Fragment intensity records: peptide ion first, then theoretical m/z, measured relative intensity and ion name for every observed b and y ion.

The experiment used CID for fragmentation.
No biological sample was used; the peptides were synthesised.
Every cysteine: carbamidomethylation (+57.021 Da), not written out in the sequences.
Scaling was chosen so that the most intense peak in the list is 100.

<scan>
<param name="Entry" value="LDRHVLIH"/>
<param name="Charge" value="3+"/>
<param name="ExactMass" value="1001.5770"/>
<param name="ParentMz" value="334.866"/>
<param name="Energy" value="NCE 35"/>
<mz_array>156.077 191.626 229.118 241.160 261.643 269.161 309.690 311.177 367.719 382.245 385.219 387.740 424.261 445.254 481.313 522.278 618.372 621.347 734.431</mz_array>
<intensity_array>100 1 8 30 52 29 8 35 46 60 8 32 27 99 31 48 1 8 6</intensity_array>
<assignment>"y1" "y3^2" "b2" "y4^2" "b4^2" "y2" "y5^2" "b5^2" "b6^2" "y3" "b3" "y6^2" "b7^2" "y7^2" "y4" "b4" "y5" "b5" "b6"</assignment>
</scan>

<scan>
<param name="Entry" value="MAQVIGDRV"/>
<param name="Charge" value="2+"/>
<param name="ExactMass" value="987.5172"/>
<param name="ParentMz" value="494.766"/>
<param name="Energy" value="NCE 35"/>
<mz_array>203.085 274.187 280.164 331.143 389.214 393.727 429.246 430.212 436.226 446.236 543.296 559.320 600.317 658.388 715.344 786.447 857.484 871.445</mz_array>
<intensity_array>6 6 5 31 13 25 3 46 54 100 52 78 7 40 3 13 5 5</intensity_array>
<assignment>"b2" "y2" "y5^2" "b3" "y3" "y7^2" "y8^2" "b4" "b8^2" "y4" "b5" "y5" "b6" "y6" "b7" "y7" "y8" "b8"</assignment>
</scan>

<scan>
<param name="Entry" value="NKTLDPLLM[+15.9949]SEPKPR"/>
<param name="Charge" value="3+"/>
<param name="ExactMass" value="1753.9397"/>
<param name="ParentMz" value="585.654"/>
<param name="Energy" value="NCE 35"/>
<mz_array>172.600 175.119 200.637 229.142 243.145 249.163 272.172 286.656 313.685 335.182 344.193 357.201 391.724 400.267 430.718 448.266 457.277 487.260 497.319 521.784 543.802 565.300 572.304 592.329 626.362 629.821 649.842 669.357 678.347 706.384 713.394 742.395 756.908 782.441 820.956 860.429 895.525 973.514 1042.560 1129.592 1258.635</mz_array>
<intensity_array>2 3 6 5 6 11 11 2 4 3 14 13 6 7 18 15 19 25 47 16 11 44 24 41 10 12 44 14 8 100 25 8 37 22 13 15 12 11 5 2 2</intensity_array>
<assignment>"b3^2" "y1" "y3^2" "b4^2" "b2" "y4^2" "y2" "b5^2" "y5^2" "b6^2" "b3" "y6^2" "b7^2" "y3" "y7^2" "b8^2" "b4" "y8^2" "y4" "b9^2" "y9^2" "b10^2" "b5" "y10^2" "y5" "b11^2" "y11^2" "b6" "b12^2" "y12^2" "y6" "b13^2" "y13^2" "b7" "y14^2" "y7" "b8" "y8" "b9" "b10" "b11"</assignment>
</scan>

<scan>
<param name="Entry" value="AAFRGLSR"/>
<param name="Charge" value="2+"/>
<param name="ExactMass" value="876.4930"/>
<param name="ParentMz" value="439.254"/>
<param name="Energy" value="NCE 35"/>
<mz_array>143.081 175.119 262.151 290.150 294.682 352.198 368.217 375.235 403.735 432.257 446.251 503.272 588.358 616.357 703.389</mz_array>
<intensity_array>10 48 21 5 11 4 23 9 16 100 20 6 15 38 62</intensity_array>
<assignment>"b2" "y1" "y2" "b3" "y5^2" "b7^2" "y6^2" "y3" "y7^2" "y4" "b4" "b5" "y5" "b6" "b7"</assignment>
</scan>

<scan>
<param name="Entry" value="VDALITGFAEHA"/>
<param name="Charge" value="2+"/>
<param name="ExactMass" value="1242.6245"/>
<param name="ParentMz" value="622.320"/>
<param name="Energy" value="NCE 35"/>
<mz_array>215.103 227.114 286.140 356.156 399.224 423.211 427.194 512.308 515.272 572.785 574.262 577.796 613.356 631.283 670.377 732.331 817.445 845.415 888.483 958.499 1017.525 1029.536 1144.563</mz_array>
<intensity_array>6 3 13 3 20 2 15 41 8 9 15 19 39 41 7 100 10 55 4 8 2 8 1</intensity_array>
<assignment>"b2" "y2" "b3" "y3" "b4" "y8^2" "y4" "b5" "y10^2" "y11^2" "y5" "b11^2" "b6" "y6" "b7" "y7" "b8" "y8" "b9" "y9" "b10" "y10" "y11"</assignment>
</scan>

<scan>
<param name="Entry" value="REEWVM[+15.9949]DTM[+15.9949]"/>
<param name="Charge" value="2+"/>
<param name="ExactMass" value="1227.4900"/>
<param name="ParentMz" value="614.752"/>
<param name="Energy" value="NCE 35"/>
<mz_array>267.101 286.151 382.128 415.194 424.192 481.705 529.163 532.229 601.273 628.232 700.341 814.311 847.377 943.354 962.404 1063.451</mz_array>
<intensity_array>11 4 21 15 2 1 62 16 19 20 100 14 68 4 23 61</intensity_array>
<assignment>"y2" "b2" "y3" "b3" "b6^2" "b7^2" "y4" "b8^2" "b4" "y5" "b5" "y6" "b6" "y7" "b7" "b8"</assignment>
</scan>

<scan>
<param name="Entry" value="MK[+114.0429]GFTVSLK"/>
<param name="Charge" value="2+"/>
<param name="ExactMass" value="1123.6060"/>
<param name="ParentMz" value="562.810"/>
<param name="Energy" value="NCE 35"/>
<mz_array>260.197 347.229 347.710 374.186 431.207 446.297 497.290 547.345 578.276 679.323 694.413 751.435 778.392 865.424 978.508 993.573</mz_array>
<intensity_array>3 11 2 20 3 5 22 9 3 2 6 100 7 3 7 4</intensity_array>
<assignment>"y2" "y3" "y6^2" "b2" "b3" "y4" "y8^2" "y5" "b4" "b5" "y6" "y7" "b6" "b7" "b8" "y8"</assignment>
</scan>

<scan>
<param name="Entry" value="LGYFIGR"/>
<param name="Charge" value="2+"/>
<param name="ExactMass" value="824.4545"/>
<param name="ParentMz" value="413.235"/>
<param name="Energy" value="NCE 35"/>
<mz_array>171.113 175.119 232.140 328.182 334.176 345.224 356.692 481.245 492.293 594.329 651.350 655.356 712.378</mz_array>
<intensity_array>29 4 33 69 39 54 2 22 100 15 2 96 49</intensity_array>
<assignment>"b2" "y1" "y2" "y5^2" "b3" "y3" "y6^2" "b4" "y4" "b5" "b6" "y5" "y6"</assignment>
</scan>

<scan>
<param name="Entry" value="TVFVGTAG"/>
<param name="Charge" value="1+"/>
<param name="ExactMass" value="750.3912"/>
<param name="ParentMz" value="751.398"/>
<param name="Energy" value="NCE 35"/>
<mz_array>348.192 404.214 447.260 504.282 551.282 605.329 676.366</mz_array>
<intensity_array>11 19 16 9 40 37 100</intensity_array>
<assignment>"b3" "y5" "b4" "b5" "y6" "b6" "b7"</assignment>
</scan>

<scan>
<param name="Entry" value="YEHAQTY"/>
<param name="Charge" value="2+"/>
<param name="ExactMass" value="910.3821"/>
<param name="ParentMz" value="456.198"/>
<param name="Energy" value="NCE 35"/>
<mz_array>182.081 283.129 293.113 365.661 374.667 411.187 430.172 501.209 619.283 629.268 730.315 748.326</mz_array>
<intensity_array>62 58 5 18 10 5 12 8 2 65 100 5</intensity_array>
<assignment>"y1" "y2" "b2" "b6^2" "y6^2" "y3" "b3" "b4" "y5" "b5" "b6" "y6"</assignment>
</scan>

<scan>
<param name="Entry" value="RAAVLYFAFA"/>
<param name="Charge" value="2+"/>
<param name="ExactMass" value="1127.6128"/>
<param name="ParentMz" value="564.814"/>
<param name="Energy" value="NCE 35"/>
<mz_array>237.123 308.160 398.251 411.237 446.756 455.229 511.335 520.290 618.292 674.398 731.376 821.467 892.504</mz_array>
<intensity_array>10 2 2 3 32 5 6 100 3 9 2 8 43</intensity_array>
<assignment>"y2" "y3" "b4" "b7^2" "b8^2" "y4" "b5" "b9^2" "y5" "b6" "y6" "b7" "b8"</assignment>
</scan>

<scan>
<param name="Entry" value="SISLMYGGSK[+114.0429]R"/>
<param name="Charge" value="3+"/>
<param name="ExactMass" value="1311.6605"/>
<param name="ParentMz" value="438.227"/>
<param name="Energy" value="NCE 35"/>
<mz_array>201.123 391.201 456.721 513.263 556.779 618.332</mz_array>
<intensity_array>8 2 4 4 100 5</intensity_array>
<assignment>"b2" "y6^2" "y7^2" "y8^2" "y9^2" "y5"</assignment>
</scan>